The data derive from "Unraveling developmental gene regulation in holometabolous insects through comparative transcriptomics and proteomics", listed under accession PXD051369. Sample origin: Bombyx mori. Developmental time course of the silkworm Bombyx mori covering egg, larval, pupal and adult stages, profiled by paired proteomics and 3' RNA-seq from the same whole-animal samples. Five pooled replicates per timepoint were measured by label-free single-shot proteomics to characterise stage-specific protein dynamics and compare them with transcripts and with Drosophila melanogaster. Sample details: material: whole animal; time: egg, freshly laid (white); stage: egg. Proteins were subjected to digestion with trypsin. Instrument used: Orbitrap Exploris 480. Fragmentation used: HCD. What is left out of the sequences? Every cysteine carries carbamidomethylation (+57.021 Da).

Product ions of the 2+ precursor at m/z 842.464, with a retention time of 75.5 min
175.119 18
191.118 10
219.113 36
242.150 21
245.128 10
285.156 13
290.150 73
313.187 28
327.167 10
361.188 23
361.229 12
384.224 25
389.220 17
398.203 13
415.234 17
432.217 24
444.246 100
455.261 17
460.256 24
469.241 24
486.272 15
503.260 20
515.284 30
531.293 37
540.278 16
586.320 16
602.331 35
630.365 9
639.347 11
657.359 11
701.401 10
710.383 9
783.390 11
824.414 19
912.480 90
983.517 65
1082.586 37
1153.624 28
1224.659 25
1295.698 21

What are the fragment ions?
444.246 y4+, 912.480 y10+, 290.150 b3+, 983.517 y11+, 531.293 b6+, 1082.586 y12+, 219.113 b2+, 602.331 b7+, 515.284 y5+, 1153.624 y13+, 313.187 int AAVA, 1224.659 y14+, 469.241 int PSAAAA, 460.256 b5+, 1295.698 y15+, 242.150 int AAV, 389.220 b4+, 586.320 y6+, 285.156 int AAAA, 398.203 int PSAAA, 657.359 y7+, 639.347 y7-H2O+, 701.401 b8+, 191.118 a2+, 327.167 int APSA, 710.383 y8-H2O+

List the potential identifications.
FAAVAAAVAPSAAAAPAEK - 90%

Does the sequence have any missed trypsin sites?
No missed cleavages.

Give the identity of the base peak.
m/z 444.246 is assigned as y4+, that is, the last 4 residues (PAEK), charge 1+.